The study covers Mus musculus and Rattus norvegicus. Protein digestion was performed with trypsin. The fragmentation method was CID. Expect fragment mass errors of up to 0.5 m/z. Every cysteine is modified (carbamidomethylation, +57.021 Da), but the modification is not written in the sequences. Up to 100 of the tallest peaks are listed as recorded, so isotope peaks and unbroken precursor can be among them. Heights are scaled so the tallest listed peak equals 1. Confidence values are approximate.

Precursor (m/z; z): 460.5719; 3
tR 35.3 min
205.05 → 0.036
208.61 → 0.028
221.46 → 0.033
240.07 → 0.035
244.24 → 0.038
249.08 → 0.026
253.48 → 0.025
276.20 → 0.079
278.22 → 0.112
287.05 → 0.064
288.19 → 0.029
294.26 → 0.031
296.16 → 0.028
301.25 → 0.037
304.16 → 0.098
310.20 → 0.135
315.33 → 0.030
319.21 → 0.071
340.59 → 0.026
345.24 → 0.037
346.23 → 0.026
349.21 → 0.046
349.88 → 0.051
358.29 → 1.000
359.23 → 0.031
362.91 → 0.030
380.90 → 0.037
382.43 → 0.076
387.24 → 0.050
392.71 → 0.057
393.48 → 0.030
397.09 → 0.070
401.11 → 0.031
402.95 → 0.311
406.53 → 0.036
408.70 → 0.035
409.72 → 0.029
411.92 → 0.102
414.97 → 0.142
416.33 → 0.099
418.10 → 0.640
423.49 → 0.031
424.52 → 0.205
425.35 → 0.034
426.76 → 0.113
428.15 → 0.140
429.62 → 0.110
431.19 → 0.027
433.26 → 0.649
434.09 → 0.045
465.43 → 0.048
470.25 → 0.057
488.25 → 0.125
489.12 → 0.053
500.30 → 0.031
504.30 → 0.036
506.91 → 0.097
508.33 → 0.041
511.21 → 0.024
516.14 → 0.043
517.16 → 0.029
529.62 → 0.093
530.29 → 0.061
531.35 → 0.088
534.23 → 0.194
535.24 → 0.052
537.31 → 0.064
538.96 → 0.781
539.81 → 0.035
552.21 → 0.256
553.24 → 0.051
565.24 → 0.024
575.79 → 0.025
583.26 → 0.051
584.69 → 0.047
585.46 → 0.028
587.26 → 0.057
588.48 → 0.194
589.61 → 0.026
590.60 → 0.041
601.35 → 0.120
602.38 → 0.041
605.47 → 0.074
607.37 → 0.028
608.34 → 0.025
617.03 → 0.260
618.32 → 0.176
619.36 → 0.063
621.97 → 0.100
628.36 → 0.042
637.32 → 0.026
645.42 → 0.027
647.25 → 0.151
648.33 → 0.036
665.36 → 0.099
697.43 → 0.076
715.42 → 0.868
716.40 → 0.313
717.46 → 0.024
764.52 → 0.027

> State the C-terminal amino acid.
Lysine [K].

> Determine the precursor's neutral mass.
Evaluating 3 × (m/z − 1.00728) gives 1378.694 Da.

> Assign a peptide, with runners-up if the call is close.
1. M(+15.99)GVM(+15.99)TLPSDLRK, 99%

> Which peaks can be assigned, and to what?
m/z 205.05: b2+
m/z 304.16: b3+
m/z 358.29: y6++
m/z 414.97: y7++
m/z 416.33: y3+
m/z 531.35: y4+
m/z 534.23: b5-H2O+
m/z 535.24: b5-H2O+ M+1
m/z 538.96: y9++
m/z 552.21: b5+
m/z 553.24: b5+ M+1
m/z 588.48: y10++
m/z 601.35: y5-NH3+
m/z 602.38: y5-NH3+ M+1
m/z 617.03: y11++
m/z 618.32: y5+
m/z 619.36: y5+ M+1
m/z 647.25: b6-H2O+
m/z 648.33: b6-H2O+ M+1
m/z 665.36: b6+
m/z 715.42: y6+
m/z 716.40: y6+ M+1

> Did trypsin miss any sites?
Uncut after R11; total 1.

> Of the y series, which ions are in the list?
y3, y4, y5, y6, y7, y9, y10 and y11.

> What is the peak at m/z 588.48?
mz=588.48; ion=y10++; description=the last 10 residues (VMTLPSDLRK), charge 2+